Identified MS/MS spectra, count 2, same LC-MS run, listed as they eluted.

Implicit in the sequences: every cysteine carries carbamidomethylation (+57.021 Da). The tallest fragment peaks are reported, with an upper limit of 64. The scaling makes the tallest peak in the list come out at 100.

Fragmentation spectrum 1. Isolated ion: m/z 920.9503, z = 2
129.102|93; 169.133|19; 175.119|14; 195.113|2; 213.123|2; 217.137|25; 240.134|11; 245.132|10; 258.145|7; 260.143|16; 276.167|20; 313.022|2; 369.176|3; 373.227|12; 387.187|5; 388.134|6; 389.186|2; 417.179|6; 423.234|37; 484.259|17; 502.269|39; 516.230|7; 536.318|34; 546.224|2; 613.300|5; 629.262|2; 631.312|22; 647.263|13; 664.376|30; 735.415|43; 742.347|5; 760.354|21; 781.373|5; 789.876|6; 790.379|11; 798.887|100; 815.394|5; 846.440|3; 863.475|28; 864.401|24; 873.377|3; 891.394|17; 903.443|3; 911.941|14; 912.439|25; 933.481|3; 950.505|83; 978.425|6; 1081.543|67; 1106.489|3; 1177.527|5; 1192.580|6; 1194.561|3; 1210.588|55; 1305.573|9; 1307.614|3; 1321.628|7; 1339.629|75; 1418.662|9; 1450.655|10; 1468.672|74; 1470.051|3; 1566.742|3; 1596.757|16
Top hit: LMKEEQ(+0.98)MSQAQLFTR 99%
Source protein: Acyl-coenzyme A thioesterase THEM4 (THEM4, Q5T1C6) | Residues: 99-113 | Order not shown by the fragments: none
Matched peaks:
* 175.12 = y_1
* 217.14 = a_2
* 240.13 = int KE-H2O
* 245.13 = b_2
* 258.15 = int KE
* 260.14 = int MK
* 276.17 = y_2
* 369.18 = int KEE-H2O
* 373.23 = b_3
* 387.19 = int KEE
* 388.13 = int EEQ(+0.98)
* 389.19 = int MKE
* 423.23 = y_3
* 484.26 = b_4-H2O
* 502.27 = b_4
* 516.23 = int KEEQ(+0.98)
* 536.32 = y_4
* 613.30 = b_5-H2O
* 631.31 = b_5
* 664.38 = y_5
* 735.42 = y_6
* 742.35 = b_6-H2O
* 760.35 = b_6
* 789.88 = y_13-H2O++
* 790.38 = y_13-NH3++
* 798.89 = y_13++
* 846.44 = y_7-NH3
* 863.48 = y_7
* 864.40 = y_14++
* 873.38 = b_7-H2O
* 891.39 = b_7
* 911.94 = prec-H2O++
* 912.44 = prec-NH3++
* 933.48 = y_8-NH3
* 950.51 = y_8
* 978.43 = b_8
* 1081.54 = y_9
* 1106.49 = b_9
* 1177.53 = b_10
* 1192.58 = y_10-H2O
* 1210.59 = y_10
* 1305.57 = b_11
* 1321.63 = y_11-H2O
* 1339.63 = y_11
* 1418.66 = b_12
* 1450.66 = y_12-H2O
* 1468.67 = y_12
* 1596.76 = y_13

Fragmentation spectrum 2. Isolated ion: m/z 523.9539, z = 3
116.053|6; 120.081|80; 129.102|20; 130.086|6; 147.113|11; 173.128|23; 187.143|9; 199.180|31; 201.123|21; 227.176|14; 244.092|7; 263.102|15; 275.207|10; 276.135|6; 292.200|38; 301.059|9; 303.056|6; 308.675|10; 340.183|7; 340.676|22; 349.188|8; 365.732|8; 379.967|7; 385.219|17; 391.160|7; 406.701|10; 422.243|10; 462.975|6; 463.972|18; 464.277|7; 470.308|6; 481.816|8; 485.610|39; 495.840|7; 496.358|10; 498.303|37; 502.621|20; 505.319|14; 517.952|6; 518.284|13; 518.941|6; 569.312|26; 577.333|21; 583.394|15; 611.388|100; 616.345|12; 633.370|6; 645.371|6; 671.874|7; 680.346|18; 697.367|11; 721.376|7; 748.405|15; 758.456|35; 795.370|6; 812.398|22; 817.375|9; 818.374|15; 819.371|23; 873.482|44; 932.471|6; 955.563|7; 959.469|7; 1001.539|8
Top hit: DLRLLFDQFM(+15.99)KK 99%
Source protein: Acyl-coenzyme A thioesterase THEM4 (THEM4, Q5T1C6) | Residues: 56-67 | Order not shown by the fragments: L2-R3
Matched peaks:
* 120.08 = Imm-F
* 129.10 = y_1-H2O
* 130.09 = y_1-NH3
* 147.11 = y_1
* 199.18 = int LL-CO
* 201.12 = a_2
* 227.18 = int LL
* 244.09 = int DQ
* 263.10 = int FD
* 275.21 = y_2
* 276.14 = int QF
* 340.68 = y_5-NH3++
* 349.19 = y_5++
* 385.22 = b_3
* 391.16 = int FDQ
* 406.70 = y_6++
* 422.24 = y_3
* 470.31 = a_4
* 485.61 = y_11+++
* 496.36 = int LRLL
* 498.30 = b_4
* 502.62 = prec-CH4SO+++
* 517.95 = prec-H2O+++
* 569.31 = y_4
* 583.39 = a_5
* 611.39 = b_5
* 633.37 = y_5-CH4SO
* 680.35 = y_5-NH3
* 697.37 = y_5
* 758.46 = b_6
* 795.37 = y_6-NH3
* 812.40 = y_6
* 873.48 = b_7
* 959.47 = y_7
* 1001.54 = b_8

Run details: Sample from Homo sapiens. Digest: trypsin. Precursors were fragmented using HCD.